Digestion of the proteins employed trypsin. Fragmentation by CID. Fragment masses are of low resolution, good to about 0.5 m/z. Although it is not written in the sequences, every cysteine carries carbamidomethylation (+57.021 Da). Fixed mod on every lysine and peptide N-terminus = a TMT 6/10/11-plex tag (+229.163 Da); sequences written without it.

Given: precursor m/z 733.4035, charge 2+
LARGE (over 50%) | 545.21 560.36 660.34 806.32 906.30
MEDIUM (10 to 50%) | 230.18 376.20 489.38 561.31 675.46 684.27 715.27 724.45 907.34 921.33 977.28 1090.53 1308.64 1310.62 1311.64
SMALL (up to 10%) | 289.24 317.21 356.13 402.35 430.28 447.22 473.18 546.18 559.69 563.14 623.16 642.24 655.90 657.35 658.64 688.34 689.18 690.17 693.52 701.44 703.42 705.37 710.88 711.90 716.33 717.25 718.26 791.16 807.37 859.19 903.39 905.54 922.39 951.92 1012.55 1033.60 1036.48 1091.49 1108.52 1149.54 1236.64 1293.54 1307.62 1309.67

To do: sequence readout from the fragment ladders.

The neutral mass is 1464.792 Da for the 2+ precursor at m/z 733.4035.

Here is the y series, read from the C-terminus and starting from water plus a proton (19.018):
y1 376.20: +357.18 = K(+229.16)
y2 489.38: +113.18 = L/I
y3 560.36: +70.98 = A
y4 675.46: +115.10 = D
y5 806.32: +130.86 = M
y6 921.33: +115.01 = D
y7 1036.48: +115.15 = D
y8 1149.54: +113.06 = L/I
Intact peptide (MH+) less the final y ion: 316.26 = S with the terminal +229.16

b ions read from the N-terminal end; the starting point is a proton (1.007):
b1 317.21: +316.20 = S with the terminal +229.16
b2 430.28: +113.07 = L/I
b3 545.21: +114.93 = D
b4 660.34: +115.13 = D
b5 791.16: +130.82 = M
b6 906.30: +115.14 = D
b7 977.28: +70.98 = A
b8 1090.53: +113.25 = L/I
Last b -> MH+ - H2O (whole peptide): 357.26 = K(+229.16)

With a calculated mass of 1464.790 Da, SLDDMDALK is the matched peptide. The mass differences alone cannot distinguish L from I.

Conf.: 0.99
Assigned peaks:
m/z 376.20: y1
m/z 489.38: y2
m/z 560.36: y3
m/z 675.46: y4
m/z 806.32: y5
m/z 921.33: y6
m/z 1036.48: y7
m/z 1149.54: y8
m/z 317.21: b1
m/z 430.28: b2
m/z 545.21: b3
m/z 660.34: b4
m/z 791.16: b5
m/z 906.30: b6
m/z 977.28: b7
m/z 1090.53: b8
m/z 657.35: y4-H2O
m/z 903.39: y6-H2O
m/z 642.24: b4-H2O
m/z 289.24: a1
m/z 402.35: a2
m/z 724.45: parent-H2O²⁺
m/z 546.18: b3 M+1
m/z 561.31: y3 M+1
m/z 807.37: y5 M+1
m/z 907.34: b6 M+1
m/z 922.39: y6 M+1
m/z 1091.49: b8 M+1